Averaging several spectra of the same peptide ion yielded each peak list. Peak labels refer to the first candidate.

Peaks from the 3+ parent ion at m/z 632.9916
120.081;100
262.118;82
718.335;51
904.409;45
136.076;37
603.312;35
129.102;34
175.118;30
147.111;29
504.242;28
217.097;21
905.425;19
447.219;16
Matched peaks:
  147.111 y(1) +K
  447.219 y(4) +GQD
  504.242 y(5) +G
  603.312 y(6) +V
  718.335 y(7) +D
  904.409 y(8) +W
  129.102 y(1)-H2O
  262.118 FN internal
  120.081 imm F
  136.076 imm Y
  905.425 y(8) iso1
First choice: YKNVKFNVWDVGGQDK
Confidence: good, 90%
Molecular formula: C87H129N23O25 | Explained intensity: 90% | Cleavages seen: 6 of 15 | From protein: ADP-ribosylation factor 6 (ARF6, P62330) | Location: 54-69 | Order taken from the database: Y1-V8, G13-D15

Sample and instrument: The specimen is from Homo sapiens. Fragmentation was carried out by HCD.